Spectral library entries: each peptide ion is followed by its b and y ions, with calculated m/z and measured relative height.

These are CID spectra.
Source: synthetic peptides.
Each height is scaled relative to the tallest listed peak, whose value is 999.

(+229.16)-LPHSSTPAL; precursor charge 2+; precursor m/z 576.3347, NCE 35
203.139 ... 10 (y2)
300.192 ... 470 (y3)
332.703 ... 50 (b4 2+)
343.254 ... 100 (b1)
376.219 ... 20 (b5 2+)
401.239 ... 70 (y4)
405.211 ... 30 (y8 2+)
426.742 ... 140 (b6 2+)
440.307 ... 10 (b2)
475.269 ... 30 (b7 2+)
488.271 ... 30 (y5)
510.787 ... 999 (b8 2+)
664.398 ... 90 (b4)
751.430 ... 100 (b5)
809.415 ... 60 (y8)
852.478 ... 959 (b6)

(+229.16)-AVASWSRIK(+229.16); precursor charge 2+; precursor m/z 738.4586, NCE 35
301.207 ... 799 (b1)
376.276 ... 819 (y1)
400.276 ... 839 (b2)
459.790 ... 40 (y5 2+)
471.313 ... 569 (b3)
489.360 ... 420 (y2)
494.282 ... 340 (b7 2+)
503.306 ... 170 (y6 2+)
538.824 ... 70 (y7 2+)
550.824 ... 70 (b8 2+)
558.345 ... 430 (b4)
588.359 ... 180 (y8 2+)
645.461 ... 140 (y3)
732.493 ... 250 (y4)
744.424 ... 100 (b5)
831.456 ... 150 (b6)
918.572 ... 310 (y5)
987.557 ... 430 (b7)
1005.604 ... 659 (y6)
1076.641 ... 999 (y7)
1100.641 ... 310 (b8)
1175.710 ... 669 (y8)

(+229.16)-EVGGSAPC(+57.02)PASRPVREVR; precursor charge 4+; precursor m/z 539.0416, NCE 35
175.119 ... 10 (y1)
274.187 ... 90 (y2)
357.212 ... 20 (y9 3+)
359.213 ... 20 (b1)
378.230 ... 10 (y6 2+)
389.563 ... 70 (y10 3+)
442.907 ... 10 (y11 3+)
458.281 ... 40 (b2)
475.258 ... 999 (y12 3+)
499.796 ... 90 (y8 2+)
515.303 ... 30 (b3)
527.947 ... 30 (y14 3+)
546.955 ... 20 (y15 3+)
565.962 ... 10 (y16 3+)
572.324 ... 40 (b4)
583.841 ... 290 (y10 2+)
584.312 ... 240 (b15 3+)
598.985 ... 10 (y17 3+)
627.326 ... 320 (b16 3+)
658.399 ... 10 (y5)
659.356 ... 160 (b5)
660.349 ... 80 (b17 3+)
663.857 ... 90 (y11 2+)
712.383 ... 360 (y12 2+)
730.393 ... 300 (b6)
748.380 ... 10 (b13 2+)
848.439 ... 10 (y16 2+)

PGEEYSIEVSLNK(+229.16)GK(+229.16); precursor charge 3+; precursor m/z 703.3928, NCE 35
284.124 ... 90 (b3)
376.276 ... 100 (y1)
395.781 ... 110 (y3 2+)
413.167 ... 180 (b4)
433.297 ... 260 (y2)
452.803 ... 230 (y4 2+)
509.345 ... 240 (y5 2+)
552.861 ... 769 (y6 2+)
576.230 ... 160 (b5)
602.395 ... 490 (y7 2+)
663.262 ... 80 (b6)
666.916 ... 659 (y8 2+)
723.458 ... 420 (y9 2+)
766.974 ... 999 (y10 2+)
776.346 ... 50 (b7)
790.555 ... 40 (y3)
838.441 ... 160 (b13 2+)
848.506 ... 749 (y11 2+)
866.951 ... 70 (b14 2+)
904.598 ... 60 (y4)
905.389 ... 120 (b8)
913.027 ... 350 (y12 2+)
977.549 ... 250 (y13 2+)
1004.457 ... 90 (b9)
1006.059 ... 180 (y14 2+)
1091.489 ... 30 (b10)
1203.782 ... 10 (y7)
1204.573 ... 10 (b11)

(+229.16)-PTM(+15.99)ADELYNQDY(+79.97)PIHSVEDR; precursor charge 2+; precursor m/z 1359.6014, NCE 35
605.289 ... 10 (y5)
742.348 ... 20 (y6)
761.370 ... 80 (b5)
890.413 ... 20 (b6)
952.485 ... 60 (y8)
1003.497 ... 20 (b7)
1166.560 ... 40 (b8)
1195.514 ... 140 (y9)
1196.494 ... 60 (y19 2+)
1215.032 ... 10 (b18 2+)
1272.546 ... 50 (b19 2+)
1280.603 ... 70 (b9)
1310.541 ... 999 (y10)
1408.662 ... 20 (b10)
1523.689 ... 130 (b11)
1552.643 ... 20 (y12)
1715.706 ... 20 (y13)
1766.718 ... 20 (b12)
1828.790 ... 10 (y14)
1957.833 ... 30 (y15)

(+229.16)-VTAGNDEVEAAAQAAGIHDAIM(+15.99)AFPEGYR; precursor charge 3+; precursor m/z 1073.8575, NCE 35
395.204 ... 100 (y3)
430.286 ... 200 (b2)
621.299 ... 699 (y5)
643.298 ... 100 (y11 2+)
672.388 ... 200 (b5)
711.827 ... 300 (y12 2+)
768.367 ... 300 (y6)
787.415 ... 500 (b6)
796.880 ... 100 (y14 2+)
832.398 ... 200 (y15 2+)
839.405 ... 200 (y7)
916.457 ... 500 (b7)
931.946 ... 200 (y17 2+)
967.465 ... 200 (y18 2+)
967.992 ... 699 (b18 2+)
986.440 ... 500 (y8)
1002.983 ... 100 (y19 2+)
1015.526 ... 400 (b8)
1025.506 ... 599 (b19 2+)
1038.502 ... 999 (y20 2+)
1061.024 ... 300 (b20 2+)
1099.524 ... 200 (y9)
1117.566 ... 400 (b21 2+)
1144.568 ... 300 (b9)
1152.557 ... 100 (y22 2+)
1170.561 ... 200 (y10)
1191.084 ... 200 (b22 2+)
1217.079 ... 300 (y23 2+)
1226.602 ... 400 (b23 2+)
1274.592 ... 100 (y24 2+)
1285.588 ... 400 (y11)
1286.643 ... 500 (b11)
1300.137 ... 799 (b24 2+)
1331.614 ... 100 (y25 2+)
1357.680 ... 200 (b12)
1360.125 ... 400 (y26 2+)
1413.184 ... 100 (b26 2+)
1422.647 ... 500 (y12)
1441.695 ... 100 (b27 2+)
1446.167 ... 100 (y28 2+)
1485.738 ... 100 (b13)
1556.775 ... 100 (b14)
1592.753 ... 200 (y14)
1663.790 ... 100 (y15)
1684.834 ... 100 (b16)
1797.918 ... 200 (b17)